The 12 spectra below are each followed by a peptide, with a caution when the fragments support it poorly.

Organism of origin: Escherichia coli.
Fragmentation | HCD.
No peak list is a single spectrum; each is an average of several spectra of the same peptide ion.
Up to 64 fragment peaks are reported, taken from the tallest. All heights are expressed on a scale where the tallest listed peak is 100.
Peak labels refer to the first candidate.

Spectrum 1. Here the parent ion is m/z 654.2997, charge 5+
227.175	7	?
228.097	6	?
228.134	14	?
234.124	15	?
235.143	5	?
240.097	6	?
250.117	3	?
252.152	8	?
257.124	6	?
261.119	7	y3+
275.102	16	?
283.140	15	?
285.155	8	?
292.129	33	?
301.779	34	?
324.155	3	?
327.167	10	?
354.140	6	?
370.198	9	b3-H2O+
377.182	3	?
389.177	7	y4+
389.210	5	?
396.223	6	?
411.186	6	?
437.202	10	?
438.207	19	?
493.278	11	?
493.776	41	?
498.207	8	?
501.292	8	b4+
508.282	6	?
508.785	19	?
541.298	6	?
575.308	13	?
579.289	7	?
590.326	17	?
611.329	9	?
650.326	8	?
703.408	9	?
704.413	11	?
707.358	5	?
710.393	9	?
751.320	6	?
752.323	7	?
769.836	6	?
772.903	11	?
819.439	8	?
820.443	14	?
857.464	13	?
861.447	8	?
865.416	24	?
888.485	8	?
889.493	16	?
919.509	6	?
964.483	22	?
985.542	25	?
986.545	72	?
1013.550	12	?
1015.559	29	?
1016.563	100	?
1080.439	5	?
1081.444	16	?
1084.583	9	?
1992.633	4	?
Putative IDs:
1) LHHIMLDIHHAC[+57.0215]VEHGGEGEQTN[+0.9840]YVQGAN [0.55]
2) other [0.45]

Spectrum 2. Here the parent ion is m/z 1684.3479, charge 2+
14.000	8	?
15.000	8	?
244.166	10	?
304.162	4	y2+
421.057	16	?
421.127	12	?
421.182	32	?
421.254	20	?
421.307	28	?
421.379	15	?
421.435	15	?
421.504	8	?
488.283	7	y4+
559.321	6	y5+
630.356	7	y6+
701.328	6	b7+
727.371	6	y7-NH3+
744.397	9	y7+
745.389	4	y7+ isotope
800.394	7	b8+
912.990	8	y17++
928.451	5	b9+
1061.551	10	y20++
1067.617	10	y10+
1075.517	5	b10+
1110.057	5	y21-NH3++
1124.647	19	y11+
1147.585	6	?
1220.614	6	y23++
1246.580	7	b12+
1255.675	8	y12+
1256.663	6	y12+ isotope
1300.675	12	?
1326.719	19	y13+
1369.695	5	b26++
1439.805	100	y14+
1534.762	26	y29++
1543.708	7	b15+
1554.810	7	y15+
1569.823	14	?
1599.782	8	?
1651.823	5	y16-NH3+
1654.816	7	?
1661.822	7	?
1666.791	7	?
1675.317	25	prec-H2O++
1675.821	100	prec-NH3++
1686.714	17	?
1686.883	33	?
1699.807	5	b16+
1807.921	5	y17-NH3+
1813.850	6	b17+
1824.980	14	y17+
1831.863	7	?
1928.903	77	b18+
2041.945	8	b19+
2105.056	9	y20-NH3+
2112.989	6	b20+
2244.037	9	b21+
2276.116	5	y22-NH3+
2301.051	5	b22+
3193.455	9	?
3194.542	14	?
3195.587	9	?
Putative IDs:
1) LGEAMQAVQFGNPAERNDIAMGPLINAAALER [0.99]
Chemical formula: C144H235N43O46S2

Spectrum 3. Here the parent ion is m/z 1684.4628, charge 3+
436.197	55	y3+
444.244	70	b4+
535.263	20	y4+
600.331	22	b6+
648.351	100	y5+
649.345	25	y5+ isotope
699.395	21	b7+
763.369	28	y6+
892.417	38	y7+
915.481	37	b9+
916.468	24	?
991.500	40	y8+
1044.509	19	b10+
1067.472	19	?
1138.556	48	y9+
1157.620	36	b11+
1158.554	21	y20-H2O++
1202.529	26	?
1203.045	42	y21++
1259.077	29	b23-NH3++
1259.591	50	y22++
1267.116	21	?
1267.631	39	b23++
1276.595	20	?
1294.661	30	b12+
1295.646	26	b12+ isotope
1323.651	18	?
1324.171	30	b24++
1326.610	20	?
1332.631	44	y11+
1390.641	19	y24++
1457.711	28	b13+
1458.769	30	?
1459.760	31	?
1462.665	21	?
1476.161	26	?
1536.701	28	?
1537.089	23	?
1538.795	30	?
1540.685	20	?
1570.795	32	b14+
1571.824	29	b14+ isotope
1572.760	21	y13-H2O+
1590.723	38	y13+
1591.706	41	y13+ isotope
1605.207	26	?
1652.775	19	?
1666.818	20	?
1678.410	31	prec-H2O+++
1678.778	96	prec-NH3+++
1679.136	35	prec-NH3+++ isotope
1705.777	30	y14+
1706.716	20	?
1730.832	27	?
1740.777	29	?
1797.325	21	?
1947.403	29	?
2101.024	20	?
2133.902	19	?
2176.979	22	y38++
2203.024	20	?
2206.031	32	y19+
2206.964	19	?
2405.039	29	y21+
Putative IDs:
1) KVTDGVVTDEIHYLSAIEEGN[+0.9840]YVIAQAN[+0.9840]SNLDEEGHFVEDLVTC[+57.0215]R [0.50]
2) KVTDGVVTDEIHYLSAIEEGN[+0.9840]YVIAQANSN[+0.9840]LDEEGHFVEDLVTC[+57.0215]R [0.50]

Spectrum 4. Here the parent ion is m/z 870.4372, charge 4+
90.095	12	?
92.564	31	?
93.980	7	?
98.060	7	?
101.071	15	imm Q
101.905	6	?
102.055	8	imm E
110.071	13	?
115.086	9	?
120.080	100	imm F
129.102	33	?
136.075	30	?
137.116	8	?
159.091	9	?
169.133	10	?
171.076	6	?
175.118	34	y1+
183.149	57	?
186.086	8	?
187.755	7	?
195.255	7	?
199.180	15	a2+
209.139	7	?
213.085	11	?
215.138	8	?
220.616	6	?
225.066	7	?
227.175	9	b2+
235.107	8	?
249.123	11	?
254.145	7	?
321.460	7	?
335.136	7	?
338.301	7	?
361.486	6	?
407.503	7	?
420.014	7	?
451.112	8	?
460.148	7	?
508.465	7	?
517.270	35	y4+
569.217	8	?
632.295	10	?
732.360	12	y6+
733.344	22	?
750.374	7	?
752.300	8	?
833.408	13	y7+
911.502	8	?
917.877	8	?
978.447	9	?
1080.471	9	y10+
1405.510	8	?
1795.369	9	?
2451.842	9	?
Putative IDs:
1) LIPITSQNRIPLLQN[+0.9840]GTFDFECGSTTNNVER [0.30]
2) LIPITSQNRIPLLQNGTFDFECGSTTN[+0.9840]NVER [0.20]
3) LIPITSQN[+0.9840]RIPLLQNGTFDFECGSTTNNVER [0.05]
4) other [0.45]

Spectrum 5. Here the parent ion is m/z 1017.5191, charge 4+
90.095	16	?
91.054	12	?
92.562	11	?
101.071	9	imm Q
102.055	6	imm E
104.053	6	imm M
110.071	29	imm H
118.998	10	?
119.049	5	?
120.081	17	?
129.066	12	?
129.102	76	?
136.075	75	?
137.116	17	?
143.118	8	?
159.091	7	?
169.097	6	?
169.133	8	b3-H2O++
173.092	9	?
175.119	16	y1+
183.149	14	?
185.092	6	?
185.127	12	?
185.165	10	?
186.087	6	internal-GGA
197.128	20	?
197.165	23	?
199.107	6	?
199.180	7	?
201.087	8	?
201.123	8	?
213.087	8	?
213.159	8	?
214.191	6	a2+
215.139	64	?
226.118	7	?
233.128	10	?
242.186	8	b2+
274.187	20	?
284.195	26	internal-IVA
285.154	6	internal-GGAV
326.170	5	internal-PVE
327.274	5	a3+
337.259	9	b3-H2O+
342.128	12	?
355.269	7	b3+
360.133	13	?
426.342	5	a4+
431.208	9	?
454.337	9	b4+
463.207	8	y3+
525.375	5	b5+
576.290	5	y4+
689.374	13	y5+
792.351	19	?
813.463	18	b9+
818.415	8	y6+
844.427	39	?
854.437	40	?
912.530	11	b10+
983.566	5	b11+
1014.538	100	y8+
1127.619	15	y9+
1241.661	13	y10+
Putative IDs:
1) KIIVACGGAVATSTMAAEEIKELC[+57.0215]QNHNIPVELIQC[+57.0215]R [0.90]
Chemical formula: C172H292N50O55S4

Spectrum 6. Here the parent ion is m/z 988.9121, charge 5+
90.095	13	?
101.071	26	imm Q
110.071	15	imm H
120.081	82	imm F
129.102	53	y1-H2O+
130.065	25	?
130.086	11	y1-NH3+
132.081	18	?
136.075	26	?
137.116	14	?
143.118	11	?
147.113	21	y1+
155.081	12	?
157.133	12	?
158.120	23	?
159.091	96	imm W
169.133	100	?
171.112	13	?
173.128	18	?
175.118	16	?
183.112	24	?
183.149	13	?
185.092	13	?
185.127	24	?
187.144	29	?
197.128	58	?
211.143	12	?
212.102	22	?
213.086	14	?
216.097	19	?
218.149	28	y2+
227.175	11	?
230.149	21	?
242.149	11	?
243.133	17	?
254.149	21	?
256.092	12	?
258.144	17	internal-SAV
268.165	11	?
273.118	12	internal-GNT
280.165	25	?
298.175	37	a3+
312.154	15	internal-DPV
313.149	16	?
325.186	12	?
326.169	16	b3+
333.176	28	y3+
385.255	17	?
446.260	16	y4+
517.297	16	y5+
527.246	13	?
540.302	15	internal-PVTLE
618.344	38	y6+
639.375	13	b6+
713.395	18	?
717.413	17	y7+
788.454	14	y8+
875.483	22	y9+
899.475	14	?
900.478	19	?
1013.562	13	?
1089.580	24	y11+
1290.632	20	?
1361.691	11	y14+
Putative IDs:
1) LDPVTLEVTQAIHNDLKPFGATINNTTQTLWFGNTVN[+0.9840]SAVTAIDAK [0.75]
2) LDPVTLEVTQAIHNDLKPFGATINNTTQTLWFGN[+0.9840]TVNSAVTAIDAK [0.10]
3) other [0.15]

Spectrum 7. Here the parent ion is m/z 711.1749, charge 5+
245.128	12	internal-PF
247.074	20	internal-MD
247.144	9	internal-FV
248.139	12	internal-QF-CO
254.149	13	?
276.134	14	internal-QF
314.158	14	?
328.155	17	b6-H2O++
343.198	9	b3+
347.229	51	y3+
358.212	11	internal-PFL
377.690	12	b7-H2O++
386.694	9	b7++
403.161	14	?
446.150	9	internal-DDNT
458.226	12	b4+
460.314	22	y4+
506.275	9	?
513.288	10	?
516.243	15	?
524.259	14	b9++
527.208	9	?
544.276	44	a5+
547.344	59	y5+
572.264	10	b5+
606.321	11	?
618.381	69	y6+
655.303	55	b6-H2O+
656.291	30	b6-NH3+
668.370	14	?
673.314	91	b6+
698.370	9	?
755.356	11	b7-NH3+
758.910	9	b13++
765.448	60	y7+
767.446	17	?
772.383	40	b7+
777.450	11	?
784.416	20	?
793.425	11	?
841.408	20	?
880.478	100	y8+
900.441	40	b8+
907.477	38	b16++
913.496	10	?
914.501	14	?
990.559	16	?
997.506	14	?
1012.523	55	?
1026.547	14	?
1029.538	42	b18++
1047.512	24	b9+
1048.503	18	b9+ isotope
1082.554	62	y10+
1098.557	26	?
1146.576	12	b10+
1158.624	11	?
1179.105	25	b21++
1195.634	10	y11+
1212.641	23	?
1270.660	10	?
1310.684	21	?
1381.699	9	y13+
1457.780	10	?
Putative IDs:
1) KVDDNTVQFVLTRPEAPFLADLAMDFASILSK [0.99]
Chemical formula: C161H255N39O49S

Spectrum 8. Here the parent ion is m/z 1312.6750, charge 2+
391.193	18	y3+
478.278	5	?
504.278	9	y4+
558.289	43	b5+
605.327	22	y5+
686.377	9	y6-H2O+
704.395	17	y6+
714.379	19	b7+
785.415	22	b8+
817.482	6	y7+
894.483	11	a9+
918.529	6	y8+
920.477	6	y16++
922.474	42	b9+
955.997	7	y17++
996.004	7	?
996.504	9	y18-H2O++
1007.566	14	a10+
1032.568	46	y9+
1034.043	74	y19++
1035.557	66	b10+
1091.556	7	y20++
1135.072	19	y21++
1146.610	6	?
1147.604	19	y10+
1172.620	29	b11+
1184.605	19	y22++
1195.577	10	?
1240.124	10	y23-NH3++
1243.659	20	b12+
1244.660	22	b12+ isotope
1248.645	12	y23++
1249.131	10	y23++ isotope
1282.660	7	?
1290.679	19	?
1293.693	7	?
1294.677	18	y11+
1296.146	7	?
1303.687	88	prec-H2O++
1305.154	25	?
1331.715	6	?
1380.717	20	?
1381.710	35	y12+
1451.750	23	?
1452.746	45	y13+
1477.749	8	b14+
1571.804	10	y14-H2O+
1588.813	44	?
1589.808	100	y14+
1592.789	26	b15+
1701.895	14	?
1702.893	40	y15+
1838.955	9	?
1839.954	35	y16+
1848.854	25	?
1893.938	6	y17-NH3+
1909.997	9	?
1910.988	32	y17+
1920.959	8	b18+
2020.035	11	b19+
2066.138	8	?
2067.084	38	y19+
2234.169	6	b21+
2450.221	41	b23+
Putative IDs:
1) KQVSDGVAHIHASFN[+0.9840]NTIVTITDR [0.99]
Chemical formula: C113H182N34O38

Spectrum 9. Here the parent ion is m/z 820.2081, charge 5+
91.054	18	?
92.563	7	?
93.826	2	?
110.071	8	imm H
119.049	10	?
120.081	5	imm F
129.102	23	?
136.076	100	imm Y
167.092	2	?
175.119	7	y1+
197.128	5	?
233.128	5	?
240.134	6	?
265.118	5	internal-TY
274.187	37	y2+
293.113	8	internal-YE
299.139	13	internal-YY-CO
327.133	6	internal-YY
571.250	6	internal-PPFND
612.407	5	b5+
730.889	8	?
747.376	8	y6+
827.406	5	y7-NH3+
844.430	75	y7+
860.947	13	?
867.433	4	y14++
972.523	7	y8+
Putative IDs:
1) LKKEIPDEVHVDPYLC[+57.0215]TYYYEINNQKPPFNDVR [0.60]
2) other [0.40]

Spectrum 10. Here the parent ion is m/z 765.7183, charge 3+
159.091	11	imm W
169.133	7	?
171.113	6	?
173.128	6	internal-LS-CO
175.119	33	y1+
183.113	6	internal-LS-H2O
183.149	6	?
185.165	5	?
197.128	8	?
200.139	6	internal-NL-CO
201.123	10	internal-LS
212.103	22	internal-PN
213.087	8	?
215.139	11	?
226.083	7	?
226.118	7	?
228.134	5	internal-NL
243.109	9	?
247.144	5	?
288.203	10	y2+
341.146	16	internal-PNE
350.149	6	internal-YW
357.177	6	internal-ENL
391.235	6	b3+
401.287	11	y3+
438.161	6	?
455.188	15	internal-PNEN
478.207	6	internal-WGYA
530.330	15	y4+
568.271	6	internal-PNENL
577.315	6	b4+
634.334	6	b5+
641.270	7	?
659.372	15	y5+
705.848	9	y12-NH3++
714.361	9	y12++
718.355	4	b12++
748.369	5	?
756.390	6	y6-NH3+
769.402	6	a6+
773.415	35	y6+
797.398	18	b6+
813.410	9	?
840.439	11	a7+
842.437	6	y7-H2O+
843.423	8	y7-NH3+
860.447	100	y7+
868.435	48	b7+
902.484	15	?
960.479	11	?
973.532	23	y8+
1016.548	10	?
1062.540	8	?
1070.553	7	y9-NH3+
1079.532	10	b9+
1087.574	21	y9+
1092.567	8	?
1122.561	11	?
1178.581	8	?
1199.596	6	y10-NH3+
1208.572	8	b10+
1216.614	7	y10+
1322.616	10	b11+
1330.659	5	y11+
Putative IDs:
1) KVYWGYAPNENLSNEELIR [0.99]
Chemical formula: C104H155N27O32

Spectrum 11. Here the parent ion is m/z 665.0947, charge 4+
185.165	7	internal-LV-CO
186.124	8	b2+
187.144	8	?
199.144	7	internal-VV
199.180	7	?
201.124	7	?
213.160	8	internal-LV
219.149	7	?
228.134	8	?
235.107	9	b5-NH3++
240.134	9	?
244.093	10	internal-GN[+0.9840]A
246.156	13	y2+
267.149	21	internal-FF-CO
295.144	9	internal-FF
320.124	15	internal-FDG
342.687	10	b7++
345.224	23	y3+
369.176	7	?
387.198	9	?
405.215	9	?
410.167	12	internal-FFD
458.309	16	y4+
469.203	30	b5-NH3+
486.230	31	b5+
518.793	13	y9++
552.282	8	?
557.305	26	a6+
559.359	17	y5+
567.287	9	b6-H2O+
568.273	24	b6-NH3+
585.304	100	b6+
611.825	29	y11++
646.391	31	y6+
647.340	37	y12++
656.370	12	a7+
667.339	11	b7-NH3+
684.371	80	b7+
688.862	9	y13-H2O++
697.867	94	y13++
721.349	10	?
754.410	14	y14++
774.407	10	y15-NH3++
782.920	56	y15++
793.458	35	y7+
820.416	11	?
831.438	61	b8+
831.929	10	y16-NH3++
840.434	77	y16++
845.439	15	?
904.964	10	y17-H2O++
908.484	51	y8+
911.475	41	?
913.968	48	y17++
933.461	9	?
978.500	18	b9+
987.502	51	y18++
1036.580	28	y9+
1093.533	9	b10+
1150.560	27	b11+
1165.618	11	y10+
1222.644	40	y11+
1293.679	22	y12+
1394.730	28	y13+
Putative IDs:
1) KGN[+0.9840]ANVVFFDGITAGEKDFSTLVAR [0.65]
2) KGNAN[+0.9840]VVFFDGITAGEKDFSTLVAR [0.35]

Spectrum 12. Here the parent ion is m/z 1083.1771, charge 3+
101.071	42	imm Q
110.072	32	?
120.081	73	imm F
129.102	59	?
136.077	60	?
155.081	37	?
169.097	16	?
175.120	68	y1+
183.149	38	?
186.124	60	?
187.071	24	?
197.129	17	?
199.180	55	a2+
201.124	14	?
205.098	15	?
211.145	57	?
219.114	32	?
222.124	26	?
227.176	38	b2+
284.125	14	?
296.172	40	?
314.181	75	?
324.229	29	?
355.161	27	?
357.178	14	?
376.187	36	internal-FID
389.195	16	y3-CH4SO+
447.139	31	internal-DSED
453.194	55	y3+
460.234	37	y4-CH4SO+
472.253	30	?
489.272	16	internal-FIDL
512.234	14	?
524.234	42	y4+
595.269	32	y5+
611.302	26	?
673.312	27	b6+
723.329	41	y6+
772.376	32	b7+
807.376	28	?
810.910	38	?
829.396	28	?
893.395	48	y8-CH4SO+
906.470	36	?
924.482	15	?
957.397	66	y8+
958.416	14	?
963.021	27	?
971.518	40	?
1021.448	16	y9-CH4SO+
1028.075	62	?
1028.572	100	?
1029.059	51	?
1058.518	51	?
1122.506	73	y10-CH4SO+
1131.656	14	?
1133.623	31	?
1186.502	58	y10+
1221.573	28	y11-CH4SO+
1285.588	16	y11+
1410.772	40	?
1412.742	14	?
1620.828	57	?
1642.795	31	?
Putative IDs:
1) LLDSEDVFIDLLTDSGTGAVTQSM[+15.9949]QAAMM[+15.9949]R [0.60]
2) LLDSEDVFIDLLTDSGTGAVTQSM[+15.9949]QAAM[+15.9949]MR [0.30]